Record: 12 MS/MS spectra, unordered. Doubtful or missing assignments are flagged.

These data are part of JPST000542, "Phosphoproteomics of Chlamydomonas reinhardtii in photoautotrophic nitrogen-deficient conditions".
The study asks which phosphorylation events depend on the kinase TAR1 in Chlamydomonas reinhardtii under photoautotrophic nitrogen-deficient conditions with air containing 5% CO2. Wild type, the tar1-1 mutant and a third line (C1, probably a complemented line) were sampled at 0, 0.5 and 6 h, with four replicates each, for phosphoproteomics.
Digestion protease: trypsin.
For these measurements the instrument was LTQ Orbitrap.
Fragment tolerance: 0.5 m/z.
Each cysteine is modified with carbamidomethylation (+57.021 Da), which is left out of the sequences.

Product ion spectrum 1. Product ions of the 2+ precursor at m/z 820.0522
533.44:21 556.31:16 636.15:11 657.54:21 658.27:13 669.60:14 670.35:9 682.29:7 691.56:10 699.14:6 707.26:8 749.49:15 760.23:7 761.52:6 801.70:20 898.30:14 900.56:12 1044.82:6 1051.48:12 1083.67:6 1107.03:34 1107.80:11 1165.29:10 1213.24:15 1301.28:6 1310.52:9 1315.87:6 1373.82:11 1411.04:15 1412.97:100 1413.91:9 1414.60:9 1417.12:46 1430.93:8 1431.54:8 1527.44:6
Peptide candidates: no peptide assigned

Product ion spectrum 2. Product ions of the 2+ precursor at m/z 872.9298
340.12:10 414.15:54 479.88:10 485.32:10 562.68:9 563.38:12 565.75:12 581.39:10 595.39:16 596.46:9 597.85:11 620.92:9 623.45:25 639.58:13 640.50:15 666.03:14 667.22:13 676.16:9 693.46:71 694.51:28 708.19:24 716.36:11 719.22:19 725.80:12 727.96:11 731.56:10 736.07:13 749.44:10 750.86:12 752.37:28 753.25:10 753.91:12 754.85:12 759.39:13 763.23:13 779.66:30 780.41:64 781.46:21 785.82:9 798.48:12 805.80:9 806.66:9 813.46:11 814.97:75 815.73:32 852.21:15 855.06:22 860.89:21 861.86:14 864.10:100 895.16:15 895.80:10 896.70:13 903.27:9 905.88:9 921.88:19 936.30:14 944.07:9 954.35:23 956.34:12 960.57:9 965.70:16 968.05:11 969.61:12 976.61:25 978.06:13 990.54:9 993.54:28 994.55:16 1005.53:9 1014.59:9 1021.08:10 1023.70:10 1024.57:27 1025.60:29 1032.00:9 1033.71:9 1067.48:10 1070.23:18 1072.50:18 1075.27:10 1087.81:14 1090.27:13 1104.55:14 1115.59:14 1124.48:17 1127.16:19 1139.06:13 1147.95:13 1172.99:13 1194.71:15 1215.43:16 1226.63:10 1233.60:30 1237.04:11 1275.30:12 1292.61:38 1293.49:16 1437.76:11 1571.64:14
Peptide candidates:
1) LPLEGLEDSPLS[Phospho]PAAR (0.95)
Modifications: phosphorylation on S12; Error: +0.4 ppm; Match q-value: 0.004
Annotation:
mz,ion
864.10,prec-H2O++
693.46,y7-H3PO4
780.41,y8-H3PO4
414.15,y4
1292.61,y12
1233.60,b12-H3PO4
752.37,b7
993.54,y9
1024.57,y10-H3PO4
623.45,b6
954.35,b9
781.46,y8-H3PO4 M+1
595.39,a6
994.55,y9 M+1
1293.49,y12 M+1
1194.71,y12-H3PO4
753.25,b7 M+1
581.39,y5

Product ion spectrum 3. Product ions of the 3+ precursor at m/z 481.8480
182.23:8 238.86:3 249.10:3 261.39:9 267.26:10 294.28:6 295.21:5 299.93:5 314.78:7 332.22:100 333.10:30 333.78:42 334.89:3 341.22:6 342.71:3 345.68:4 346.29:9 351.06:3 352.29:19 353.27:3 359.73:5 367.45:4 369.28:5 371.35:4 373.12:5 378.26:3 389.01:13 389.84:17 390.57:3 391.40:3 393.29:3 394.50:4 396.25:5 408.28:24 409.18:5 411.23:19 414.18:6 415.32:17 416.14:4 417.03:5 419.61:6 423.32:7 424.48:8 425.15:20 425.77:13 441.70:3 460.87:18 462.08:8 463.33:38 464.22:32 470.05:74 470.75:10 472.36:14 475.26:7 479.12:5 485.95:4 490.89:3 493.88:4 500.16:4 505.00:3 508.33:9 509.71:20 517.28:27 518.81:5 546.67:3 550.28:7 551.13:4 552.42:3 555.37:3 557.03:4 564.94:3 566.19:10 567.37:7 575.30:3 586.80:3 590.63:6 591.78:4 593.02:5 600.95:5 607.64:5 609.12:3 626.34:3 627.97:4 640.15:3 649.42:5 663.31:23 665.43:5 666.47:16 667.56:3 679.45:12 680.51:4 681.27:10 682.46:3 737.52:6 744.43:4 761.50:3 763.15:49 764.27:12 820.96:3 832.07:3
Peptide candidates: unknown

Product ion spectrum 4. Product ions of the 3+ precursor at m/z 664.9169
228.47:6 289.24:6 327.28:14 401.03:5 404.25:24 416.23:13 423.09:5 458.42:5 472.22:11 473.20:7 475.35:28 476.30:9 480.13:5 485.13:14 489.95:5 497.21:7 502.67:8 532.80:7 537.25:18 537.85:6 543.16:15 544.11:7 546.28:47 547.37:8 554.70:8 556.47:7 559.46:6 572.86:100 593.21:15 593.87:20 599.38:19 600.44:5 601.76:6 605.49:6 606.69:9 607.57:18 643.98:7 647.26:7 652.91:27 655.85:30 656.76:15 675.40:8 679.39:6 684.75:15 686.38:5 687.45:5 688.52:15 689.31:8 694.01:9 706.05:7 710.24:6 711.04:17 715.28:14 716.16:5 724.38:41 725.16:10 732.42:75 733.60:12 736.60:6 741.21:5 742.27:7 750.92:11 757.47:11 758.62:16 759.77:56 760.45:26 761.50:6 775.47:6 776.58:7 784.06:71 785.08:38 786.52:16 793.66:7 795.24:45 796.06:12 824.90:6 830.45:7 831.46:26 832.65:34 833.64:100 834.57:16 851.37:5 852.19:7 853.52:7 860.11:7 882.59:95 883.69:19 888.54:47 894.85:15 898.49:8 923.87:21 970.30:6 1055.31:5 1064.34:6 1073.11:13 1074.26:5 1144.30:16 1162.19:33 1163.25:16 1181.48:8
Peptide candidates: none found

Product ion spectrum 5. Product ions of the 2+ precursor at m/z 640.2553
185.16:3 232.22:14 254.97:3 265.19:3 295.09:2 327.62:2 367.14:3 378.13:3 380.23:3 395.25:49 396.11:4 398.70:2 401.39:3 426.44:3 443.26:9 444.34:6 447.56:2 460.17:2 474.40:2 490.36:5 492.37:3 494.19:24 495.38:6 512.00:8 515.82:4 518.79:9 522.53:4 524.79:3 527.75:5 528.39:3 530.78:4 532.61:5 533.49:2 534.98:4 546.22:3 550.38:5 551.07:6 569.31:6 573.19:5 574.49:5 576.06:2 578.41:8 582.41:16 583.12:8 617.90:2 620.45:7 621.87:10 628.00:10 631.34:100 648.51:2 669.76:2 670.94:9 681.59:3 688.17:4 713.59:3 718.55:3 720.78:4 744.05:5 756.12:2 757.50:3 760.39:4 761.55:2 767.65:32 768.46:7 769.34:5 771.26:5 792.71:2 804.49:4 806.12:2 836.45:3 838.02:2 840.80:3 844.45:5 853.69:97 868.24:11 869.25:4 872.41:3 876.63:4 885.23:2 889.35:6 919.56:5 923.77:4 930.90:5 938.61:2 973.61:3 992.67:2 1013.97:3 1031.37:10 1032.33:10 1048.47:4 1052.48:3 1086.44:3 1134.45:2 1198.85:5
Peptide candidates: unknown

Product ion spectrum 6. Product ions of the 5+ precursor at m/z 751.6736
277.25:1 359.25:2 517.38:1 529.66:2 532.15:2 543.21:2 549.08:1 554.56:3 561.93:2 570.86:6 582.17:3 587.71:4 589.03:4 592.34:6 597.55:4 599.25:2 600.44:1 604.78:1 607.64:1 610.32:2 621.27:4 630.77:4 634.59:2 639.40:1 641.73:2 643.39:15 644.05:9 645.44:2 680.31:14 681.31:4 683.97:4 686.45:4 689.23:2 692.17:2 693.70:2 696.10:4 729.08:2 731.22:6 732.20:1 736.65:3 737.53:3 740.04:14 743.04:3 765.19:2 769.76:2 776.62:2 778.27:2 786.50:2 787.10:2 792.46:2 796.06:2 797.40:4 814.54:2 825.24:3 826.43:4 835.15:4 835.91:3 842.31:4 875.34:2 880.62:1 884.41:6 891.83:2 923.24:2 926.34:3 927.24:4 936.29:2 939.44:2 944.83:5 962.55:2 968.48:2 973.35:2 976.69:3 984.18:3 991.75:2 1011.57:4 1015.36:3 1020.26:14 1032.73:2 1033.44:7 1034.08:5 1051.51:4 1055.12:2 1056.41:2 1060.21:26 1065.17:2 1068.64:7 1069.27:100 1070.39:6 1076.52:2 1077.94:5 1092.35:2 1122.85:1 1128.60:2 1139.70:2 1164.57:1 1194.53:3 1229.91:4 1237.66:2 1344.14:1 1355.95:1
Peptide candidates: not identified

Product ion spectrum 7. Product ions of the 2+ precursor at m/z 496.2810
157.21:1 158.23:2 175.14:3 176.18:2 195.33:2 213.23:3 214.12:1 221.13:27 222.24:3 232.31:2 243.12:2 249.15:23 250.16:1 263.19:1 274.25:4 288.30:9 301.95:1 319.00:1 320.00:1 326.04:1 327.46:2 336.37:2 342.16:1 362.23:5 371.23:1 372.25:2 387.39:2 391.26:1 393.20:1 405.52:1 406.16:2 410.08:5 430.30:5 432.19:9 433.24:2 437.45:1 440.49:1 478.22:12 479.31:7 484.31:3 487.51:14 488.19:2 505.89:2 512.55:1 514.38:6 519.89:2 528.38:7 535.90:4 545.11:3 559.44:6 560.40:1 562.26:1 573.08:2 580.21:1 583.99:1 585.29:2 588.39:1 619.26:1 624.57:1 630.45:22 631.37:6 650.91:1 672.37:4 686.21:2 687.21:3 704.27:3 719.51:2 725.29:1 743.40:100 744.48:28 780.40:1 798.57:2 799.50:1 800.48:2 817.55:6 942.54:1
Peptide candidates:
1) TFLENVIR (0.75)
Annotation:
mz,ion
743.40,y6
744.48,y6 M+1
221.13,a2
249.15,b2
630.45,y5
487.51,prec-H2O++
288.30,y2
817.55,b7
631.37,y5 M+1
362.23,b3
175.14,y1
484.31,y4-NH3
704.27,b6
687.21,b6-NH3
800.48,b7-NH3
158.23,y1-NH3

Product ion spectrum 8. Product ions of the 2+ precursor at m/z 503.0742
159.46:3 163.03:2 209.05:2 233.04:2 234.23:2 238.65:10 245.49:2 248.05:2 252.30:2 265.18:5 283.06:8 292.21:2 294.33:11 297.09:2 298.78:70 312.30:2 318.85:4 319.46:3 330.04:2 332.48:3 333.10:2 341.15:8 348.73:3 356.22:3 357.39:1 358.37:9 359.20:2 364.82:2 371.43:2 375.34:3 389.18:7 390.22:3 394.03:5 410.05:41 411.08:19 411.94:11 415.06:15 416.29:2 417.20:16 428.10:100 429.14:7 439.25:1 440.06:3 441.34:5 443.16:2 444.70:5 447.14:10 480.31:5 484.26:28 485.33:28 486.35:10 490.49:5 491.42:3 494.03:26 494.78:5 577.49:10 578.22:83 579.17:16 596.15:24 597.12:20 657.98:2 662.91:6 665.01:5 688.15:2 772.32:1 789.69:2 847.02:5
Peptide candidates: not identified

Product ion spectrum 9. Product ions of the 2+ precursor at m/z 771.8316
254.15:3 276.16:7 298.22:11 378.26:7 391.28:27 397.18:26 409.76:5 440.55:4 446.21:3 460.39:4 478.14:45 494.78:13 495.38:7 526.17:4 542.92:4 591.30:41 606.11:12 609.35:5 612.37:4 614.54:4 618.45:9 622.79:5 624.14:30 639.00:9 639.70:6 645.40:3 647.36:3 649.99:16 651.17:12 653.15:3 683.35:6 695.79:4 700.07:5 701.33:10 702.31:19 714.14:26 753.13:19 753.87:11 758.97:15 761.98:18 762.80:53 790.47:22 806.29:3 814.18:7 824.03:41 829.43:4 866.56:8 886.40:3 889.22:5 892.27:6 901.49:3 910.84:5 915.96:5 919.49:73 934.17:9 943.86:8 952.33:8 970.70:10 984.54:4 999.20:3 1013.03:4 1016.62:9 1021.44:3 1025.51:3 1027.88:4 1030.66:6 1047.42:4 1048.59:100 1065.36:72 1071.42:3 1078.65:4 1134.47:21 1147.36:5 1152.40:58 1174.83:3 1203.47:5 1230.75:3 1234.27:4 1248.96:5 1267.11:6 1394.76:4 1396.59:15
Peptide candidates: no peptide assigned

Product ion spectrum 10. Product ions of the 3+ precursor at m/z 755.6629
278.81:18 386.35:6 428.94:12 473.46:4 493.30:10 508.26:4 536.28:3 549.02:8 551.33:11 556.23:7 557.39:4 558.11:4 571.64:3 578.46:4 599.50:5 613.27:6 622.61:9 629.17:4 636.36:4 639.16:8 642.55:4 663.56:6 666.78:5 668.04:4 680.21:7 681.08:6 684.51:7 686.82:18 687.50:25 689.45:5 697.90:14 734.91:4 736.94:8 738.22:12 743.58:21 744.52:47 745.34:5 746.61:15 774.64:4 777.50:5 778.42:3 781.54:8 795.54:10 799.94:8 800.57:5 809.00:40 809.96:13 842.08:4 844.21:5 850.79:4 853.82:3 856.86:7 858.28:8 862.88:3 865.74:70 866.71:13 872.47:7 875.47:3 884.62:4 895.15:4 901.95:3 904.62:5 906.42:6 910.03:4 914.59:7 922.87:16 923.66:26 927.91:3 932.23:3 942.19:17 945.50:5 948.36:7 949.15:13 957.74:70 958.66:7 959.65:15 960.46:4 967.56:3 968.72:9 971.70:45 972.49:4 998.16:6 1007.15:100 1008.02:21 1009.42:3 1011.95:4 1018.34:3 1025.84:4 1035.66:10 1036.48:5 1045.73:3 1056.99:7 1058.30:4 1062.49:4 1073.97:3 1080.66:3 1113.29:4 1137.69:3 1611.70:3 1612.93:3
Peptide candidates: none found

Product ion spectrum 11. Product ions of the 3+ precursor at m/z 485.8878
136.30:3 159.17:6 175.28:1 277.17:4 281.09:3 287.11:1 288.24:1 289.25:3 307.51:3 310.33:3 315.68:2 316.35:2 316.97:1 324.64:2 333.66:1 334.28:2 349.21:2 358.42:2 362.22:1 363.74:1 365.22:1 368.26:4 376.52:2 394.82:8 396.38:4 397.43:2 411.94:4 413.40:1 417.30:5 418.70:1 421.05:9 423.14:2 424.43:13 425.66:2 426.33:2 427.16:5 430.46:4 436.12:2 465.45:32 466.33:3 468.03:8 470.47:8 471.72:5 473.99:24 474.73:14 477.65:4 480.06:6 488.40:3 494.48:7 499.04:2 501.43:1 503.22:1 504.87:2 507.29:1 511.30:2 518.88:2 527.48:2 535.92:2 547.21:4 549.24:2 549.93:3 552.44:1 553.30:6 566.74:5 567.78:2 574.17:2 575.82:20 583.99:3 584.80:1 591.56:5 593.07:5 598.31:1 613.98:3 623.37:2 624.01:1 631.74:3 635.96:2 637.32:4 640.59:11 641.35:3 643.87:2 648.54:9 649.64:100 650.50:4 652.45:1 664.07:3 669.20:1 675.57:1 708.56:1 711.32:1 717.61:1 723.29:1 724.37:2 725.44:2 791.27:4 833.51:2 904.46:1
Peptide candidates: unidentified

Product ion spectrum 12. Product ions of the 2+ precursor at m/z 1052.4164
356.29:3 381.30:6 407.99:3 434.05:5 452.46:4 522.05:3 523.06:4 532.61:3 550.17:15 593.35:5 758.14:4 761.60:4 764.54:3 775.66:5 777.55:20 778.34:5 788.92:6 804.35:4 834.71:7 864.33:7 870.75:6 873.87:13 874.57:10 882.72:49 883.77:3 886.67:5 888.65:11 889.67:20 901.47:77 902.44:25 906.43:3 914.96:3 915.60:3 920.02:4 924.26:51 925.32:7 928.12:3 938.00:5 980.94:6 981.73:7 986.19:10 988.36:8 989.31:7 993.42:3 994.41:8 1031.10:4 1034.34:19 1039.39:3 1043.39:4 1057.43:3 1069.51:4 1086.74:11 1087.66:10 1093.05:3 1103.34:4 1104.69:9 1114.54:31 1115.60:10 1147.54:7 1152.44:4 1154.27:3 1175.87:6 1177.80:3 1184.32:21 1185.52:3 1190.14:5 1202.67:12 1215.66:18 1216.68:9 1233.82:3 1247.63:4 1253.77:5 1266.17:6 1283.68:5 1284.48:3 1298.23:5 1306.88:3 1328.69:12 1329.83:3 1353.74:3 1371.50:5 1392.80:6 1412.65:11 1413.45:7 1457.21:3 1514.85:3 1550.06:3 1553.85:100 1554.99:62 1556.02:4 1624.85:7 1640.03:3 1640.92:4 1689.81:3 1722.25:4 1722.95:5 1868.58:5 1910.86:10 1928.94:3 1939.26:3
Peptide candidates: no confident match